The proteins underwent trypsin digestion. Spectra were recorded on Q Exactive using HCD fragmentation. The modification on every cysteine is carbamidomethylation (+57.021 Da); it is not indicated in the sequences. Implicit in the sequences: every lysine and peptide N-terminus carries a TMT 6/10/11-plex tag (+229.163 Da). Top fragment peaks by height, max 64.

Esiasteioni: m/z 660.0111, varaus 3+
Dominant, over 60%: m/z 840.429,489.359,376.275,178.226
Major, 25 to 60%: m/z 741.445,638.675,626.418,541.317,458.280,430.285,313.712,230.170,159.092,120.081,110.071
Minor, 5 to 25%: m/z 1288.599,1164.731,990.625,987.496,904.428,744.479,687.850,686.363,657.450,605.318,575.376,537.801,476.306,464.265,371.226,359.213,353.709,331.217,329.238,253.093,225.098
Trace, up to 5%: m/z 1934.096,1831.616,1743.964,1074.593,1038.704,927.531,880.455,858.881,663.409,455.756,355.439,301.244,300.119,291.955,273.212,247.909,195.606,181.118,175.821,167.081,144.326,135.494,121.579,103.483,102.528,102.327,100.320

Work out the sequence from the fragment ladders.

The precursor is at m/z 660.0111, its charge is 3+, and its neutral mass is 1977.011 Da.

Stepping through the y ions from the C-terminus, beginning from water plus a proton (19.018):
y1 376.275: +357.257 = K(+229.16)
y2 489.359: +113.084 = L/I
y3 626.418: +137.059 = H
y4 741.445: +115.027 = D
y5 927.531: +186.086 = W
y6 1074.593: +147.062 = F
Difference between MH+ and the last y ion: 903.43 = a gap (residues unknown)

For the b series, read from the N-terminus and start from a proton (1.007):
b1 359.213: +358.206 = E with the terminal +229.16
b2 458.280: +99.067 = V
b3 605.318: +147.038 = M(+15.99)
b(n) 904.428: +299.110 = a gap (residues unknown)

Combined: EVM(ox)(299.110 Da)FWDHLK. These steps give only the mass of each gap. L stands for leucine or isoleucine, which have the same mass.

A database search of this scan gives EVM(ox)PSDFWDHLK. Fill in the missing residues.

PSD accounts for the 299.110 gap (calc. 299.112).
The whole peptide comes to 1977.007 Da, against 1977.011 measured.

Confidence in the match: 0.99
Fragment annotation:
y(1): 376.275
y(2): 489.359
y(3): 626.418
y(3) 2+: 313.712
y(4): 741.445
y(4) 2+: 371.226
y(5): 927.531
y(5) 2+: 464.265
y(6): 1074.593
y(6) 2+: 537.801
b(1): 359.213
b(2): 458.280
b(3): 605.318
b(6): 904.428
y(5)-NH3 2+: 455.756
b(3)-CH4SO: 541.317
b(6)-CH4SO: 840.429
b(7)-CH4SO: 987.496
b(9)-CH4SO: 1288.599
a(1): 331.217
a(2): 430.285
precursor-CH4SO 3+: 638.675
internal DH-CO: 225.098
internal DH: 253.093
internal PSD: 300.119
immonium H: 110.071
immonium F: 120.081
immonium W: 159.092
tag ion: 230.170